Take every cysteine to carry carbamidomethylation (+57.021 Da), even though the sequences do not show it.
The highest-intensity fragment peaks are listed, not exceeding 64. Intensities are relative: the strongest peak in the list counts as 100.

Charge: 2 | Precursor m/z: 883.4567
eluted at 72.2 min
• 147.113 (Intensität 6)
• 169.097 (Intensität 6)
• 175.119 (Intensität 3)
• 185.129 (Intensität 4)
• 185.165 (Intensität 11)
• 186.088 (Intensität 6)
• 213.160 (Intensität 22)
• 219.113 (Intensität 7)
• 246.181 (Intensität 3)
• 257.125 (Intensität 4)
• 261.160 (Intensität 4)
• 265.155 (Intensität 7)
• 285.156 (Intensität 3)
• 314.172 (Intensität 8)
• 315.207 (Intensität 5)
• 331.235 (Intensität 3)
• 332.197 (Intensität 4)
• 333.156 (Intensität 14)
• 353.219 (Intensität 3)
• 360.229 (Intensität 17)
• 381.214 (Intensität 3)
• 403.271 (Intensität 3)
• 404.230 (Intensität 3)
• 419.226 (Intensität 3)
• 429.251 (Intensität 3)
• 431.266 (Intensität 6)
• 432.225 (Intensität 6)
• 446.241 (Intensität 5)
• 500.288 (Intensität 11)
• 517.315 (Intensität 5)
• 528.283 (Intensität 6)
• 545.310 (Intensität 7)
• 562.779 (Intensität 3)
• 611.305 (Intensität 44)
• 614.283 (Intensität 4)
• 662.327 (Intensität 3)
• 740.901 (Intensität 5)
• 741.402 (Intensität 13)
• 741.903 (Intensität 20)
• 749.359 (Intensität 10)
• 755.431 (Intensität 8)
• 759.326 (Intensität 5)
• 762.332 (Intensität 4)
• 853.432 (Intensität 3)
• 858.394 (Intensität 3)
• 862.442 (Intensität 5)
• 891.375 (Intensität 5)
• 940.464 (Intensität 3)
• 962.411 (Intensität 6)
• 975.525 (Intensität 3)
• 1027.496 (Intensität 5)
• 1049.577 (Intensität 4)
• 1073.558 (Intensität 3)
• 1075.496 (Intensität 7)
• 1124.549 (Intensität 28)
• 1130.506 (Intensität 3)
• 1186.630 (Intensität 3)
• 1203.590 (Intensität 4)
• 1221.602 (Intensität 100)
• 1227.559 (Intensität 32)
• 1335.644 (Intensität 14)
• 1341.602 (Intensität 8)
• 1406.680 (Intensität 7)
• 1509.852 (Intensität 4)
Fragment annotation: 147.113 [y(1) +K], 331.235 [y(3) +AL], 853.432 [y(7)], 940.464 [y(8) +S], 1027.496 [y(9) +S], 1124.549 [y(10) +P], 562.779 [y(10)(2+)], 1221.602 [y(11) +P], 611.305 [y(11)(2+)], 1335.644 [y(12) +N], 1406.680 [y(13) +A], 213.160 [b(2) +VL], 360.229 [b(3) +F], 431.266 [b(4) +A], 545.310 [b(5) +N], 1203.590 [y(11)-H2O], 528.283 [b(5)-NH3], 185.165 [a(2)], 403.271 [a(4)], 517.315 [a(5)], 186.088 [internal AN], 219.113 [internal FA], 261.160 [internal LF], 332.197 [internal LFA], 333.156 [internal FAN], 446.241 [internal LFAN]
Peptide: VLFANPPSSTYEEALK
Confidence: confident, 99%
Mods: none | Chemical formula: C81H124N18O26 | Explained intensity: 59% | Cleavages seen: 10 of 15
Likely co-fragmented peptide: AIELNPSNAVYFCNR (2+, m/z 884.43): 175.119 [y(1)], 185.129 [b(2)], 314.172 [b(3)], 759.326 [y(5)], 858.394 [y(6)], 1130.506 [y(9)], 1227.559 [y(10)], 1341.602 [y(11)]

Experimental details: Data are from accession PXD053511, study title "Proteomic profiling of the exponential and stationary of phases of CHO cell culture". The biological source of the sample is Cricetulus griseus. Conditions of this sample: strain: CHO-K1GS (non-antibody producing); material: cell pellet; medium: CD FortiCHO with 4 mM L-glutamine; treatment: cycloheximide before harvest; dose: 100 µg/ml for 5 min; time: 96 h (exponential phase). Peptides were generated by digestion with trypsin. Acquisition: HCD on Orbitrap Eclipse.